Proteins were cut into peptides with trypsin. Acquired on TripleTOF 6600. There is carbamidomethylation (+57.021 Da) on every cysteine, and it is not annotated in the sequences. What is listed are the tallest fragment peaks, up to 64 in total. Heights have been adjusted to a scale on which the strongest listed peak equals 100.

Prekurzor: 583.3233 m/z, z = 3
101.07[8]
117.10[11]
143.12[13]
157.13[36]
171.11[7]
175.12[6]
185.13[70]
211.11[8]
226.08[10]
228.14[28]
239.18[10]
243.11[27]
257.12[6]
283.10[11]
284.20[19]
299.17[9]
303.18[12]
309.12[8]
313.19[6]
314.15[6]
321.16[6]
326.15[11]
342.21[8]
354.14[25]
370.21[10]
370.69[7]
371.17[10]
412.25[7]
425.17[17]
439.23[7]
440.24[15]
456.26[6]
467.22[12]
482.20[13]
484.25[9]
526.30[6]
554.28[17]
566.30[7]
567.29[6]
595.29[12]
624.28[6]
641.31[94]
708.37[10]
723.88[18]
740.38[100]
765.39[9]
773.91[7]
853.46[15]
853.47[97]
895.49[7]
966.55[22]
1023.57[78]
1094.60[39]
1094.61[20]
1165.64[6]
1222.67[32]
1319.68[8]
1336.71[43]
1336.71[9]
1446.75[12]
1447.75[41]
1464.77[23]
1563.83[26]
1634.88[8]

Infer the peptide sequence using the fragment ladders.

Converting the precursor at m/z 583.3233 (3+) to neutral mass gives 1746.948 Da.

y ladder from the C-terminus, baseline water + proton = 19.018:
y1 175.12: +156.10 = R
y(n) 303.18: +128.06 = possibly Q, or A + G
y(n) 440.24: +137.06 = H
y(n) 554.28: +114.04 = N
y(n) 641.31: +87.03 = S
y(n) 740.38: +99.07 = V
y(n) 853.47: +113.09 = L/I
y(n) 966.55: +113.08 = L/I
y(n) 1023.57: +57.02 = G
y(n) 1094.60: +71.03 = A
y(n) 1165.64: +71.04 = A
y(n) 1222.67: +57.03 = G
y(n) 1336.71: +114.04 = N
y(n) 1464.77: +128.06 = Q
y(n) 1563.83: +99.06 = V
y(n) 1634.88: +71.05 = A
Whole peptide (MH+) minus the last y ion: 113.08 = L/I

b-ion series, N-terminus onward, starting at 1.007 (a proton):
b2 185.13: +184.12 = possibly A + L/I
b3 284.20: +99.07 = V
b4 412.25: +128.05 = Q
b5 526.30: +114.05 = N
b(n) 895.49: +369.19 = residues not identified by this step

That gives LAVQNGAAGLLVSNH[gap 128.06]R; these steps do not settle the rest. Each L may be isoleucine.

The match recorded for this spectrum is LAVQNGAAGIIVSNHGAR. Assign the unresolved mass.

GA accounts for the 128.06 gap (calc. 128.059).
Total: 1746.949 Da calculated, 1746.948 Da from the precursor.

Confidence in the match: secure, 99%
Peaks accounted for: y1 +R = 175.12; y3 +GA = 303.18; y4 +H = 440.24; y5 +N = 554.28; y6 +S = 641.31; y6^2 = 321.16; y7 +V = 740.38; y7^2 = 370.69; y8 +I = 853.47; y9 +I = 966.55; y10 +G = 1023.57; y11 +A = 1094.60; y12 +A = 1165.64; y13 +G = 1222.67; y14 +N = 1336.71; y15 +Q = 1464.77; y16 +V = 1563.83; y17 +A = 1634.88; b2 +LA = 185.13; b3 +V = 284.20; b4 +Q = 412.25; b5 +N = 526.30; b10 = 895.49; y6-NH3 = 624.28; y14-NH3 = 1319.68; y15-H2O = 1446.75; y15-NH3 = 1447.75; y15-H2O^2 = 723.88; y16-NH3^2 = 773.91; b6-NH3 = 566.30; b8-NH3 = 708.37; b9-NH3 = 765.39; a2 = 157.13; int(AV-CO) = 143.12; int(AV) = 171.11; int(VQ) = 228.14; int(QN) = 243.11; int(GAAG) = 257.12; int(AVQ) = 299.17; int(AAGI) = 313.19; int(NGAA) = 314.15; int(QNGA) = 371.17; imm Q = 101.07